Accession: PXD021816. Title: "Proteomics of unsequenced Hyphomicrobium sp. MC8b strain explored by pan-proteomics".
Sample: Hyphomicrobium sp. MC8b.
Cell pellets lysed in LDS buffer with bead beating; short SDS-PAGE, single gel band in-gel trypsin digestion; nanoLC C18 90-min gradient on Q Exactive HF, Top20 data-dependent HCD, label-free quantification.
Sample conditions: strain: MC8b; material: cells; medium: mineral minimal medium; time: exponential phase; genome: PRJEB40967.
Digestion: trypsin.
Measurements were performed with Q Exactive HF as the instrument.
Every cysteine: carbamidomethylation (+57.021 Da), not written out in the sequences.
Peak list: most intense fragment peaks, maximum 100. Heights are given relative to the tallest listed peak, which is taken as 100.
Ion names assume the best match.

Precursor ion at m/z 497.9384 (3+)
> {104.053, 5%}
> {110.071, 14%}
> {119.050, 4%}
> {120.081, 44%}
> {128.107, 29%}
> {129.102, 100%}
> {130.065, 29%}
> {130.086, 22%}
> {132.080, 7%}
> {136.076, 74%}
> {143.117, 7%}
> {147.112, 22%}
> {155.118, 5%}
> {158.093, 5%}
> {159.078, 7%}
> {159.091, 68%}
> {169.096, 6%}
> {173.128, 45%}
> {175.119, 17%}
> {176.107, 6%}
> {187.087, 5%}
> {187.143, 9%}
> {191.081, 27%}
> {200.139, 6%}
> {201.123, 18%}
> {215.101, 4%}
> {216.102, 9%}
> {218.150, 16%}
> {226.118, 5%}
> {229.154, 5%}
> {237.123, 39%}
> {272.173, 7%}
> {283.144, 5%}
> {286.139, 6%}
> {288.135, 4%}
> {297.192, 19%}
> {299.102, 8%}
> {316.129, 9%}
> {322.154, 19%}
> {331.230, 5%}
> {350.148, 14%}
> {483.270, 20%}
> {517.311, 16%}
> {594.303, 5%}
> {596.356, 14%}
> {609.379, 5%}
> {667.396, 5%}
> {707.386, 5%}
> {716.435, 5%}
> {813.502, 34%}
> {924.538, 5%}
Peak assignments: y1 +K = 147.112, y2 +A = 218.150, y3 +I = 331.230, y4 +W = 517.311, y6 +AK = 716.435, y7 +P = 813.502, b2 +VT = 201.123, y1-H2O = 129.102, y1-NH3 = 130.086, y2-H2O = 200.139, y8-H2O = 924.538, a2 = 173.128, PAK internal = 297.192, PAKW internal = 483.270, PAKWI internal = 596.356, Y immonium = 136.076, W immonium = 159.091
First choice: VTYWEPAKWIAK
Probability: 0.99
Mass error: +0.8 ppm | Intensity explained: 56% | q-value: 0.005 | Residues the ladder does not order: V1-T2, Y3-E5, A7-K8